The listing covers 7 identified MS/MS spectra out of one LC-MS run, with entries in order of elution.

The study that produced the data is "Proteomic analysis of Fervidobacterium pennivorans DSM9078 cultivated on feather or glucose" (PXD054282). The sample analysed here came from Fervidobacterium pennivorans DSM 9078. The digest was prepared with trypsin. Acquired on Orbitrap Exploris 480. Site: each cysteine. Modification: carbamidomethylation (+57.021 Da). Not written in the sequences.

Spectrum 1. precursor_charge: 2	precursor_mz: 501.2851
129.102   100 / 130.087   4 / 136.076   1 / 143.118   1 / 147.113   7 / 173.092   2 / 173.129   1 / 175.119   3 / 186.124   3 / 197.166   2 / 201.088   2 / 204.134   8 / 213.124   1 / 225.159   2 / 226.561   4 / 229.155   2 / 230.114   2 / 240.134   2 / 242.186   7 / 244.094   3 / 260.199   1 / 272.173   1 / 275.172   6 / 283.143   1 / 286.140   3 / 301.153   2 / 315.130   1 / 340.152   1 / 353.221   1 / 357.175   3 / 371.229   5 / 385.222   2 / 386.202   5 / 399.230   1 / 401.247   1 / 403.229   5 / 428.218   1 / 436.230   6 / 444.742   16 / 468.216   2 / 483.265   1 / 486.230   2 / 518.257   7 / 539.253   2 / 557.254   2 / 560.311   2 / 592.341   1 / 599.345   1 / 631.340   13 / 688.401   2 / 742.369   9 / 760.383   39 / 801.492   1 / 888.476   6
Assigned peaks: 147.113 -> y1+ +K | 204.134 -> y2+ +G | 275.172 -> y3+ +A | 403.229 -> y4+ +Q | 518.257 -> y5+ +D | 631.340 -> y6+ +L | 760.383 -> y7+ +E | 888.476 -> y8+ +K | 444.742 -> y8++ | 242.186 -> b2+ +LK | 371.229 -> b3+ +E | 599.345 -> b5+ +LD | 129.102 -> y1-H2O+ | 130.087 -> y1-NH3+ | 186.124 -> y2-H2O+ | 385.222 -> y4-H2O+ | 386.202 -> y4-NH3+ | 742.369 -> y7-H2O+ | 436.230 -> y8-NH3++ | 225.159 -> b2-NH3+ | 353.221 -> b3-H2O+ | 244.094 -> internal-DQ | 315.130 -> internal-DQA | 357.175 -> internal-LDQ
Candidate peptides:
* LKELDQAGK	99%
Formula: C43H76N12O15
Theoretical neutral mass: 1000.5553 Da
Cleavages seen: 8 of 8

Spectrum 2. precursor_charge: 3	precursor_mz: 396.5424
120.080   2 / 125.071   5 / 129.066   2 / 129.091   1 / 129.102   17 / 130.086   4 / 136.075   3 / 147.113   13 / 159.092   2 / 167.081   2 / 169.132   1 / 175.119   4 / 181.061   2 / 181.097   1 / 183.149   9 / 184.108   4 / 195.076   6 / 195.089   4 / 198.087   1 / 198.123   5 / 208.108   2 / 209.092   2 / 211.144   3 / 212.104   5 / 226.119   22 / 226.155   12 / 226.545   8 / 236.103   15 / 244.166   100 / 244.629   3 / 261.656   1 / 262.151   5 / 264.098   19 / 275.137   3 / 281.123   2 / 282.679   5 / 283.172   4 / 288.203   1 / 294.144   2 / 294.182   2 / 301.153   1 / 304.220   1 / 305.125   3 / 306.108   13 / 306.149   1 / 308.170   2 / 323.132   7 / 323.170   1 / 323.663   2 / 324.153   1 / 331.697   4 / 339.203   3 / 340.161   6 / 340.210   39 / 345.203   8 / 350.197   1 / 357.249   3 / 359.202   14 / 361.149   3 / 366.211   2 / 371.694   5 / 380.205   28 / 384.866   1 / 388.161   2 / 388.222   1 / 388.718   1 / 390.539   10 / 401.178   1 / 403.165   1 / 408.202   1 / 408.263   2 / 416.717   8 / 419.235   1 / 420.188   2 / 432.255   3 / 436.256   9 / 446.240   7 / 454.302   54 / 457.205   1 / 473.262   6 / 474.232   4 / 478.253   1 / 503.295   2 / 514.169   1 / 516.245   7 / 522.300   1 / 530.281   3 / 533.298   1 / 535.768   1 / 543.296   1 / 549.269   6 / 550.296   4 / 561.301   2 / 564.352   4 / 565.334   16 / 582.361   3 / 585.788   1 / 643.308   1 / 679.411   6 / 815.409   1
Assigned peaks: 175.119 -> y1+ +R | 262.151 -> y2+ +S | 432.255 -> y4+ +GL | 561.301 -> y5+ +E | 359.202 -> y6++ +R | 416.717 -> y7++ +D | 473.262 -> y8++ +I | 530.281 -> y9++ +N | 543.296 -> y5-H2O+ | 350.197 -> y6-H2O++ | 815.409 -> y7-NH3+ | 408.202 -> y7-NH3++ | 390.539 -> parent-H2O+++
Candidate peptides:
* QNIDREGLSR	90%
Formula: C47H82N18O18
Theoretical neutral mass: 1186.6054 Da
Cleavages seen: 8 of 9
Probable co-eluting peptide: NPQPIPK [z=2] - 147.113 -> y1+ | 212.104 -> b2+ | 244.166 -> y2+ | 340.161 -> b3+ | 357.249 -> y3+ | 454.302 -> y4+ | 550.296 -> b5+ | 582.361 -> y5+ | 679.411 -> y6+

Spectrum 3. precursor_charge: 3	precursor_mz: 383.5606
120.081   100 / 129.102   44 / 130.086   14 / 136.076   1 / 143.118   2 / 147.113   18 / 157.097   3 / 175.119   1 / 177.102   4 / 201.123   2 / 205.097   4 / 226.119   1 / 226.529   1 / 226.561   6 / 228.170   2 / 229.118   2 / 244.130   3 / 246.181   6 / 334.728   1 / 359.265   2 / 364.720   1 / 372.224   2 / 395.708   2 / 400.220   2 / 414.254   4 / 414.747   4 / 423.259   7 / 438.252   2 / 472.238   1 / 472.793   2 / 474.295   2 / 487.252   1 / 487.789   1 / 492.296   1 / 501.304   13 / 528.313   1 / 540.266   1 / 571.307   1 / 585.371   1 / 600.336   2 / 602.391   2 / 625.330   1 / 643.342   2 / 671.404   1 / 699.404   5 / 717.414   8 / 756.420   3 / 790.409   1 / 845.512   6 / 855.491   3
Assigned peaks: 147.113 -> y1+ +K | 246.181 -> y2+ +V | 359.265 -> y3+ +I | 474.295 -> y4+ +D | 602.391 -> y5+ +K | 717.414 -> y6+ +D | 845.512 -> y7+ +K | 423.259 -> y7++ | 472.793 -> y8++ +V | 501.304 -> y9++ +G | 205.097 -> b2+ +FG | 790.409 -> b7+ | 395.708 -> b7++ | 129.102 -> y1-H2O+ | 130.086 -> y1-NH3+ | 228.170 -> y2-H2O+ | 699.404 -> y6-H2O+ | 414.747 -> y7-NH3++ | 492.296 -> y9-H2O++ | 414.254 -> b4-H2O+ | 177.102 -> a2+ | 157.097 -> internal-GV | 201.123 -> internal-DI-CO | 229.118 -> internal-DI | 244.130 -> internal-KD | 372.224 -> internal-KDK | 400.220 -> internal-GVKD | 472.238 -> internal-DKDI | 487.252 -> internal-KDKD | 120.081 -> imm F
Candidate peptides:
* FGVKDKDIVK	99%
Formula: C53H89N13O15
Theoretical neutral mass: 1147.6601 Da
Cleavages seen: 9 of 9

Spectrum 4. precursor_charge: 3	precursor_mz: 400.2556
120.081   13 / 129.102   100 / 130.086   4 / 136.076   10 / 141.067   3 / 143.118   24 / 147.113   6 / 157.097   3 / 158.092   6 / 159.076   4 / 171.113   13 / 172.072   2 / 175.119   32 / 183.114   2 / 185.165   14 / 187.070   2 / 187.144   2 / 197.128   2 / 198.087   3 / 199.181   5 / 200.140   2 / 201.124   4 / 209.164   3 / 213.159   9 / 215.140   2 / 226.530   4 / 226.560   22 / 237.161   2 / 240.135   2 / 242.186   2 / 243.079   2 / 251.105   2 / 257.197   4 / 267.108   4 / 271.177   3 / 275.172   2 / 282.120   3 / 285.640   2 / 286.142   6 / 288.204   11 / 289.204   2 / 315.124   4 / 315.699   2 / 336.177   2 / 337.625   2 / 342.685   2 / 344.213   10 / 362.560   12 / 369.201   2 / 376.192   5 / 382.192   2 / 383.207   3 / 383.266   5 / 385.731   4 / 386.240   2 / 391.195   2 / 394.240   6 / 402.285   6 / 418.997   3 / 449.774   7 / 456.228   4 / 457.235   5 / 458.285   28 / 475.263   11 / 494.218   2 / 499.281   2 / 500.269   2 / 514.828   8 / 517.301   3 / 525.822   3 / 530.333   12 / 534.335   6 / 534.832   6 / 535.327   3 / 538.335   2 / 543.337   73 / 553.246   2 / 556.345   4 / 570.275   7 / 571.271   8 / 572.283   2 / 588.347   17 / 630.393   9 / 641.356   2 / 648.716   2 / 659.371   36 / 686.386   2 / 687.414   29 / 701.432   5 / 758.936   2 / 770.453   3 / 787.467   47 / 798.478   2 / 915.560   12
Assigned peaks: 175.119 -> y1+ +R | 288.204 -> y2+ +L | 530.333 -> y4+ +EI | 659.371 -> y5+ +E | 787.467 -> y6+ +K | 394.240 -> y6++ | 915.560 -> y7+ +K | 458.285 -> y7++ | 514.828 -> y8++ +L | 543.337 -> y9++ +G | 362.560 -> y9+++ | 171.113 -> b2+ +LG | 798.478 -> b7+ | 158.092 -> y1-NH3+ | 271.177 -> y2-NH3+ | 641.356 -> y5-H2O+ | 770.453 -> y6-NH3+ | 385.731 -> y6-NH3++ | 449.774 -> y7-NH3++ | 534.335 -> y9-H2O++ | 534.832 -> y9-NH3++ | 143.118 -> a2+ | 242.186 -> internal-LK | 257.197 -> internal-KK | 386.240 -> internal-KKE | 500.269 -> internal-KEEI
Candidate peptides:
* LGLKKEEILR	99%
Formula: C54H99N15O15
Theoretical neutral mass: 1197.7445 Da
Cleavages seen: 9 of 9

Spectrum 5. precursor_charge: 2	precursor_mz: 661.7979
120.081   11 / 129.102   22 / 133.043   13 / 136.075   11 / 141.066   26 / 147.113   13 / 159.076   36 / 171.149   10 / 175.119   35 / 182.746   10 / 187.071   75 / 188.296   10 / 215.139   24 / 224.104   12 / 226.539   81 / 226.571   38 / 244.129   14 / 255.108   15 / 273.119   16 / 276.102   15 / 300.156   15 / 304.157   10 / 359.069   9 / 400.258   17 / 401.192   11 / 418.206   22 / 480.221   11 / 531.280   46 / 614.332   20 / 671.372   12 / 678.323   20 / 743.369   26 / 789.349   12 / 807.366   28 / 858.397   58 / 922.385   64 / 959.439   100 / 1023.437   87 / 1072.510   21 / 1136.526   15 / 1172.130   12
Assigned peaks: 175.119 -> y1+ +R | 304.157 -> y2+ +E | 418.206 -> y3+ +N | 531.280 -> y4+ +L | 678.323 -> y5+ +M(+15.99) | 807.366 -> y6+ +E | 922.385 -> y7+ +D | 1023.437 -> y8+ +T | 1136.526 -> y9+ +I | 187.071 -> b2+ +GE | 300.156 -> b3+ +I | 743.369 -> y6-CH4SO+ | 789.349 -> y6-H2O+ | 858.397 -> y7-CH4SO+ | 959.439 -> y8-CH4SO+ | 159.076 -> a2+ | 215.139 -> internal-IT
Candidate peptides:
* GEITDEM(+15.99)LNER	99%
Formula: C52H87N15O23S
Theoretical neutral mass: 1321.5820 Da
Cleavages seen: 9 of 10

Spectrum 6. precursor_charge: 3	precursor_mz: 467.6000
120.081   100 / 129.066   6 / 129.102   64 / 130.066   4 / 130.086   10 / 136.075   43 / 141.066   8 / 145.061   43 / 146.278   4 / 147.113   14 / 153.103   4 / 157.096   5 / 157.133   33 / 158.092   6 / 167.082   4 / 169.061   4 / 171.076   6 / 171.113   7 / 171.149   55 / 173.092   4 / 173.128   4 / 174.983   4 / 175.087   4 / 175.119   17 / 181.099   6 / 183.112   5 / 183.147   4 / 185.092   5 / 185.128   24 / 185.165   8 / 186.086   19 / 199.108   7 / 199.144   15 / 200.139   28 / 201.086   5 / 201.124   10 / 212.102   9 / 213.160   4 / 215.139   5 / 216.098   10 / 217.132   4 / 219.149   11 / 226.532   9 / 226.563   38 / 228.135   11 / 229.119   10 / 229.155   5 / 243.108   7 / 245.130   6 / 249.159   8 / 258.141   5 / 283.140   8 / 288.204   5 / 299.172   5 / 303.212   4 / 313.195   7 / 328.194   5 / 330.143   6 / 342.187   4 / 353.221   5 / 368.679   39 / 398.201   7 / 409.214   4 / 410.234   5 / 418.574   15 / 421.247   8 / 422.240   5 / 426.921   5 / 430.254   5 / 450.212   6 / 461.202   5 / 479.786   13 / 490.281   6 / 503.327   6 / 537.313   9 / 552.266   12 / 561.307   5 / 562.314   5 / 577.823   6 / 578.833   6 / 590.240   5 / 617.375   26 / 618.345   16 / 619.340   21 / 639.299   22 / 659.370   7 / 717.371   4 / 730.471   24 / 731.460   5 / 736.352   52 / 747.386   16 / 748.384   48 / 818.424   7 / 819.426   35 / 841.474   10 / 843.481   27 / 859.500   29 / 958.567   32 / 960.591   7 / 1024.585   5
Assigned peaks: 147.113 -> y1+ +K | 303.212 -> y2+ +R | 503.327 -> y4+ +TV | 617.375 -> y5+ +N | 859.500 -> y7+ +EI | 430.254 -> y7++ | 958.567 -> y8+ +V | 479.786 -> y8++ | 145.061 -> b2+ +SG | 216.098 -> b3+ +A | 330.143 -> b4+ +N | 129.102 -> y1-H2O+ | 130.086 -> y1-NH3+ | 841.474 -> y7-H2O+ | 421.247 -> y7-H2O++ | 619.340 -> b12-NH3++
Candidate peptides:
* SGANIVEINTVRK	99%
Formula: C59H105N19O20
Theoretical neutral mass: 1399.7783 Da
Cleavages seen: 9 of 12

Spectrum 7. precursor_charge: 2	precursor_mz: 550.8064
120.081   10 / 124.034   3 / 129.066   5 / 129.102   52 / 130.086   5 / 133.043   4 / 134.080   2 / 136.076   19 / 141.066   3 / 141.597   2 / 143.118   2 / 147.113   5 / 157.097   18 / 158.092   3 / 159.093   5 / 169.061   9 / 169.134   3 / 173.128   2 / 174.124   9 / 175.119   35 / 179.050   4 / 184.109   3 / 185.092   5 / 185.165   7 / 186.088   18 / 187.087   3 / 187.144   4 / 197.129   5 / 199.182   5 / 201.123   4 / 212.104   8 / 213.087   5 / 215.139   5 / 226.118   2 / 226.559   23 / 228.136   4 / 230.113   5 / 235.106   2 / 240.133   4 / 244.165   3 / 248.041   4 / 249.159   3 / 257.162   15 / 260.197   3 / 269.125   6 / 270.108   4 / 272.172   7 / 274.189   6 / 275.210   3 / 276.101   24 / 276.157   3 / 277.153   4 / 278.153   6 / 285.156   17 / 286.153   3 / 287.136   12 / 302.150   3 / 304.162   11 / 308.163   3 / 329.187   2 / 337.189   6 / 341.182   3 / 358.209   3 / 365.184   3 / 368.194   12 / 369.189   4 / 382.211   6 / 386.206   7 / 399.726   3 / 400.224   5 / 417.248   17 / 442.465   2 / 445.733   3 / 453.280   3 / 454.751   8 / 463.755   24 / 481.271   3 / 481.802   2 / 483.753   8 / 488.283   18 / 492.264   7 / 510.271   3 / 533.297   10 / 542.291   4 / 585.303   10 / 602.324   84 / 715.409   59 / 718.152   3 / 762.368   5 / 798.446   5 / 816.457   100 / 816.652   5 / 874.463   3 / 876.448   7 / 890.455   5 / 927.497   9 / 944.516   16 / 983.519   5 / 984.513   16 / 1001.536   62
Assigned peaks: 175.119 -> y1+ +R | 304.162 -> y2+ +E | 417.248 -> y3+ +L | 488.283 -> y4+ +A | 602.324 -> y5+ +N | 715.409 -> y6+ +I | 358.209 -> y6++ | 816.457 -> y7+ +T | 944.516 -> y8+ +Q | 1001.536 -> y9+ +G | 157.097 -> b2+ +VG | 285.156 -> b3+ +Q | 386.206 -> b4+ +T | 158.092 -> y1-NH3+ | 286.153 -> y2-H2O+ | 287.136 -> y2-NH3+ | 585.303 -> y5-NH3+ | 798.446 -> y7-H2O+ | 399.726 -> y7-H2O++ | 927.497 -> y8-NH3+ | 463.755 -> y8-H2O++ | 983.519 -> y9-H2O+ | 984.513 -> y9-NH3+ | 492.264 -> y9-H2O++ | 368.194 -> b4-H2O+ | 129.102 -> a2+ | 257.162 -> a3+ | 542.291 -> parent-NH3++ | 186.088 -> internal-GQ | 187.144 -> internal-TI-CO | 197.129 -> internal-TI-H2O | 212.104 -> internal-QT-H2O | 215.139 -> internal-TI | 228.136 -> internal-IN | 230.113 -> internal-QT
Candidate peptides:
* VGQTINALER	99%
Formula: C46H81N15O16
Theoretical neutral mass: 1099.5986 Da
Cleavages seen: 9 of 9